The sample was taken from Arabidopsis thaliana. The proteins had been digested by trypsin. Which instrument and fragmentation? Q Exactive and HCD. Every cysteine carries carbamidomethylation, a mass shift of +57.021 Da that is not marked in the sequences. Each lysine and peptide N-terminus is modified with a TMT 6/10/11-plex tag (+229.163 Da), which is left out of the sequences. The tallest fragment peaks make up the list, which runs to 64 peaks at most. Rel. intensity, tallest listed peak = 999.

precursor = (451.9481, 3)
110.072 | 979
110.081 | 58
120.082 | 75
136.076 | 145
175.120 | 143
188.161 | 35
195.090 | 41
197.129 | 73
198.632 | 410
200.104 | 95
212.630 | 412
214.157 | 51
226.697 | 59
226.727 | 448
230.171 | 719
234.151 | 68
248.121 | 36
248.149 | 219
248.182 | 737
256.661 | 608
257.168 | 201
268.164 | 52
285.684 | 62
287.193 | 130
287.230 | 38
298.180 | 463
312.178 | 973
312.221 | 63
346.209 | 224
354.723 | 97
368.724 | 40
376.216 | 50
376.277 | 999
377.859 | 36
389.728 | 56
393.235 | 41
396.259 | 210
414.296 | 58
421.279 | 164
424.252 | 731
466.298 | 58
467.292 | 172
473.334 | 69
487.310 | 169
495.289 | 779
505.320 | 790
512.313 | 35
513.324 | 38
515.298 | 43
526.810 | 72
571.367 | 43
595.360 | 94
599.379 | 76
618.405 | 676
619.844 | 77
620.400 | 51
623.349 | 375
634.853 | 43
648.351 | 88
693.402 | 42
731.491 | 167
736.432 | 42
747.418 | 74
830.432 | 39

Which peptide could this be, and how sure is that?
GHAQILEK
Est. probability: 0.90
Competing matches: none close

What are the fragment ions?
imm H (110.07), internal AQ (200.10), b2(2+) (212.63), intact tag (230.17), b3(2+) (248.15), b1 (287.19), b4(2+) (312.18), b5(2+) (368.72), y1 (376.28), a2 (396.26), b2 (424.25), a3 (467.29), y2-H2O (487.31), b3 (495.29), y2 (505.32), a4 (595.36), y3 (618.41), b4 (623.35), y4 (731.49), b5 (736.43)

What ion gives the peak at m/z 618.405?
It is y3 at m/z 618.405: the last 3 residues (LEK), charge 1+.